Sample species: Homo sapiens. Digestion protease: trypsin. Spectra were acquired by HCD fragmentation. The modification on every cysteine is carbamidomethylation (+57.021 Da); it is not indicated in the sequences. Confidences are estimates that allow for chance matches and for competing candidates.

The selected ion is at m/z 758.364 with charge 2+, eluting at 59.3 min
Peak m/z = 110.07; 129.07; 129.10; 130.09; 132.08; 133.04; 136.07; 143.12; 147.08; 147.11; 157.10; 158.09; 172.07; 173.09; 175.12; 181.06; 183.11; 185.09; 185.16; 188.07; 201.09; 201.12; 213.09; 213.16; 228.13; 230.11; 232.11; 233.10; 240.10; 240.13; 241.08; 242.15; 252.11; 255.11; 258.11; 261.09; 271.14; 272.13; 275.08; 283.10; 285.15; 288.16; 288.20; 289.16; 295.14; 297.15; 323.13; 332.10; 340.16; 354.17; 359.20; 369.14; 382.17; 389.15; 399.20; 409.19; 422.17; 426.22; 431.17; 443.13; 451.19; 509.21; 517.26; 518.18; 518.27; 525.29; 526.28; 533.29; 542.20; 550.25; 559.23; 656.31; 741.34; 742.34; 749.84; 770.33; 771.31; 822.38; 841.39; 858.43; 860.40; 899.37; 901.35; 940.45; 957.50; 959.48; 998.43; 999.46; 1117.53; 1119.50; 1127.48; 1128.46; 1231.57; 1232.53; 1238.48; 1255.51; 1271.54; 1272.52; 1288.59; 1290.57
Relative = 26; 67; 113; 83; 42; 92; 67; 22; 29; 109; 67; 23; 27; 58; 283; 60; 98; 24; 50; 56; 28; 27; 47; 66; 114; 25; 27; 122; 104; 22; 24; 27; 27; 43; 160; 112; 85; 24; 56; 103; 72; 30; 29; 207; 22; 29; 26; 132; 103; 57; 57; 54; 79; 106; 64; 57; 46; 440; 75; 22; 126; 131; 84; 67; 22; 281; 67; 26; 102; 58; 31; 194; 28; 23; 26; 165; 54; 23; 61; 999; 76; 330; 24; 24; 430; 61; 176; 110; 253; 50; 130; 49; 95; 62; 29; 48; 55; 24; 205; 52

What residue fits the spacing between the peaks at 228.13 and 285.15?
Delta = 57.02; match: glycine (G) (residue mass 57.02).

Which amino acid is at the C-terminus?
R (arginine).

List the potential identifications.
#1 GAVGNCVTTMVHNR | 99%

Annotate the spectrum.
110.07 Imm-H, 129.07 b2, 129.10 internal-VG-CO, 133.04 Imm-C(cam), 157.10 internal-VG, 158.09 y1-NH3, 172.07 internal-GN, 175.12 y1, 183.11 internal-VT-H2O, 201.12 internal-VT, 228.13 b3, 233.10 internal-TM, 272.13 y2-NH3, 285.15 b4, 289.16 y2, 332.10 internal-GNC, 399.20 b5, 426.22 y3, 525.29 y4, 542.20 b6-NH3, 559.23 b6, 741.34 b8-H2O, 858.43 y7, 860.40 b9, 957.50 y8, 1117.53 y9, 1231.57 y10, 1288.59 y11

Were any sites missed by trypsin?
Zero.

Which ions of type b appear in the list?
b2, b3, b4, b5, b6 and b9.

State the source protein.
Centrosomal protein of 131 kDa (CEP131, Q9UPN4), residues 176 to 189.

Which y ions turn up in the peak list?
y1, y2, y3, y4, y7, y8, y9, y10 and y11.